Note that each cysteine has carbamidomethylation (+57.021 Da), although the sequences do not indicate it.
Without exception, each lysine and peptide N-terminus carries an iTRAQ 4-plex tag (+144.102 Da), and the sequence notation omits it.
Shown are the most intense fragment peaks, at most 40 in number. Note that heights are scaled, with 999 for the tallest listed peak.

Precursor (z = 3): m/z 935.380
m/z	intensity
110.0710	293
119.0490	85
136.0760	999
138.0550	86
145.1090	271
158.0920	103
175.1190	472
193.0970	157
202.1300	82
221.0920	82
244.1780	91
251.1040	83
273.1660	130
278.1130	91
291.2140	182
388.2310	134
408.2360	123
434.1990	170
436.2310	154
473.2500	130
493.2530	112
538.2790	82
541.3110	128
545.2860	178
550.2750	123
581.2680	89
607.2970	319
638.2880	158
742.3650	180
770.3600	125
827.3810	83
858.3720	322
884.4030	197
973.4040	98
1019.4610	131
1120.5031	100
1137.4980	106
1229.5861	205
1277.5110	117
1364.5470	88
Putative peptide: GAYGGGYGGYDDYGGYNDGYGFGSDR, probability 0.99
Modified residues: only the fixed ones
Theoretical neutral mass: 2803.1181 Da
Explained intensity: 71%
Bond coverage: 17 of 25
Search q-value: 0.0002
Protein match: Heterogeneous nuclear ribonucleoprotein H2 (Hnrnph2, P70333)
Residues: 234-259
Annotation: Imm-Y (136.0760), y1 (175.1190), y8 (858.3720), b6 (607.2970), tag ion (145.1090), b9 (884.4030), a7 (742.3650), y4 (434.1990), y6 (638.2880), int. YG-28 (193.0970), b3 (436.2310), b2 (273.1660), b7 (770.3600), a3 (408.2360), b5 (550.2750), b12 (1277.5110), b4 (493.2530), y1-17 (158.0920), y9 (973.4040), int. YN (278.1130), y5 (581.2680), y13 (1364.5470), b8 (827.3810), b1 (202.1300), int. YG (221.0920)

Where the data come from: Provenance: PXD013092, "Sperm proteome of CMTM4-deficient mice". The sample derives from Mus musculus. The protease here was trypsin. Acquired on Q Exactive.